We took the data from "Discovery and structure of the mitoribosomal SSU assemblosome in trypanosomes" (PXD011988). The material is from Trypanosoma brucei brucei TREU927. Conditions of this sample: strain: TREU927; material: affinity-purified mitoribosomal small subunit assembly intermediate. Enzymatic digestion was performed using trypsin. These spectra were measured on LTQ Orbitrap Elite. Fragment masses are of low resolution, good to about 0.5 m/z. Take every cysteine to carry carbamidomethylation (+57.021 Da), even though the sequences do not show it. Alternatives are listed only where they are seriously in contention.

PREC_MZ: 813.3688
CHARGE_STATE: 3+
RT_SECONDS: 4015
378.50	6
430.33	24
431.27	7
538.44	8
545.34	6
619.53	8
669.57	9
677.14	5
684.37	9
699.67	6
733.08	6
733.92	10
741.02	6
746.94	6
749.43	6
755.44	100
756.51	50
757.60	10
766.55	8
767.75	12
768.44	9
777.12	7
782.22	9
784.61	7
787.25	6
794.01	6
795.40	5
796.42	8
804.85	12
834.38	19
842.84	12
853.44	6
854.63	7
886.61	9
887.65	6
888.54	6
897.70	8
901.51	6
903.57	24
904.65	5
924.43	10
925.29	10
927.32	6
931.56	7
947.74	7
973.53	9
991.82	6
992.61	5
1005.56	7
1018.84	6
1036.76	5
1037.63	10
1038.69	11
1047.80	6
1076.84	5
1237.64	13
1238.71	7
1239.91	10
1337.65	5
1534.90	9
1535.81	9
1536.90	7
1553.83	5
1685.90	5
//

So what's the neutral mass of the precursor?
The neutral mass is 2437.085 Da, from (m/z − 1.00728) × 3.

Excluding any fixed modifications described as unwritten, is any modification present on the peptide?
No.

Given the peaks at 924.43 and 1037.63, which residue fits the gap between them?
A difference of 113.20 is observed; it matches leucine or isoleucine (L/I), residue mass 113.08.

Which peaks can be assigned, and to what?
y4 430.33 | y5 545.34 | y7 755.44 | y7^2 378.50 | y9 973.53 | y19^2 1018.84 | b7 782.22 | b8 853.44 | b9 924.43 | b10 1037.63 | b12 1237.64 | b12^2 619.53 | b15^2 777.12 | b16^2 842.84 | b18^2 947.74 | y15-18^2 784.61 | y8 or y17^2 886.61 | y4 isotope 431.27 | y7 isotope 756.51 | b12 isotope 1238.71

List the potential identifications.
TGDETYDAALAEVESMPIDPDAK (near certain)